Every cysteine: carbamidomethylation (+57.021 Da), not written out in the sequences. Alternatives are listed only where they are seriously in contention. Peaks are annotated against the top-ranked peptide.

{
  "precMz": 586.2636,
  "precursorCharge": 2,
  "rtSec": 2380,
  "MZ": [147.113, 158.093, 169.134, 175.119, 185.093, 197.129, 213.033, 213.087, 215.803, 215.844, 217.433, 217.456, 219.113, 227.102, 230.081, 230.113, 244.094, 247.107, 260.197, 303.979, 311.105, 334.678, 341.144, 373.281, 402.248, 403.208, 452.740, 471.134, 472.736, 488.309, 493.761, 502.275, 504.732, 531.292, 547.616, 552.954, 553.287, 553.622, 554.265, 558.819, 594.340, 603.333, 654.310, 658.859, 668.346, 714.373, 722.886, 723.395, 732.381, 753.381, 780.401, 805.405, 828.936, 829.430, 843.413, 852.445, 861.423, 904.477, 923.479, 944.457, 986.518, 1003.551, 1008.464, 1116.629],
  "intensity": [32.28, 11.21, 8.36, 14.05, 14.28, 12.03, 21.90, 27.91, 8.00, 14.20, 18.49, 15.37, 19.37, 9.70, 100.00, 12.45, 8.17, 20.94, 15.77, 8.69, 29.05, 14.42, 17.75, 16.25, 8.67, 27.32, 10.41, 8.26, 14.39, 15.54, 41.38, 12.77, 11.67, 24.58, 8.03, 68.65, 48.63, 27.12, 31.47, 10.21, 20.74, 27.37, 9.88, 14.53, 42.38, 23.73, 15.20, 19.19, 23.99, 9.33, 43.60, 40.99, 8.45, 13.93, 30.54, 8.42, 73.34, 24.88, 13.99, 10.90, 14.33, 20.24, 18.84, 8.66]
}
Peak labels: 147.11 = y1 +K | 260.20 = y2 +L | 373.28 = y3 +L | 488.31 = y4 +D | 603.33 = y5 +N[Deamidated] | 732.38 = y6 +E | 861.42 = y7 +E | 1008.46 = y8 +M[Oxidation] | 504.73 = y8++ | 311.11 = b2 +YM[Oxidation] | 714.37 = y6-H2O | 843.41 = y7-H2O | 944.46 = y8-CH4SO | 472.74 = y8-CH4SO++ | 247.11 = b2-CH4SO | 554.27 = p-CH4SO++
Candidate sequences:
1) YM[Oxidation]EEN[Deamidated]DLLK, probability 99%
Precursor error: +1.0 ppm | Backbone bonds with an ion: 8 of 8 | Species: Bos taurus | Precursor neutral mass: 1170.513 Da

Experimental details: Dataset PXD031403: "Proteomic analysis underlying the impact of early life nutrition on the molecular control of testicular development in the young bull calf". This one is from Bos taurus. Experimental condition: material: testes parenchyma. Digested with trypsin. Measured on Q Exactive (HCD).